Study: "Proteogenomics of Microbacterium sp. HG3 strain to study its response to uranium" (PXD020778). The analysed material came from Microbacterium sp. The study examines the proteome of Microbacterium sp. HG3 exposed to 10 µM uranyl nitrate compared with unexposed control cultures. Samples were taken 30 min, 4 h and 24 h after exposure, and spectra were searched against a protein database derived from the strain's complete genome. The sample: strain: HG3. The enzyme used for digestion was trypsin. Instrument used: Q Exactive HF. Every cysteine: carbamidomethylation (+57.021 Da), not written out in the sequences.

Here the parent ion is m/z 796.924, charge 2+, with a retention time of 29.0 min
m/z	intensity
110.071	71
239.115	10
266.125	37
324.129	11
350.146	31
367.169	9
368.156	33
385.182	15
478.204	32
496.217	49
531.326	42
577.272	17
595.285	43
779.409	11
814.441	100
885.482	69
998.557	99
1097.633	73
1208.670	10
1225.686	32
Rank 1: ETHQVLAPADGVVTR
Certainty: high, 90%
Other possibilities: -
Modifications: none
Formula: C68H113N21O23
Calculated monoisotopic mass: 1591.8318 Da
Intensity explained: 96%
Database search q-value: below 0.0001
Neutral mass: 1591.833 Da
Order not fixed by the main ion series: E1-H3, P8-D10, G11-R15
Peak annotations: [(110.071, "immonium H"), (239.115, "internal-TH"), (266.125, "internal-HQ"), (350.146, "b3-H2O"), (368.156, "b3"), (478.204, "b4-H2O"), (496.217, "b4"), (531.326, "y5"), (577.272, "b5-H2O"), (595.285, "b5"), (779.409, "b7"), (814.441, "y8"), (885.482, "y9"), (998.557, "y10"), (1097.633, "y11"), (1208.670, "y12-NH3"), (1225.686, "y12")]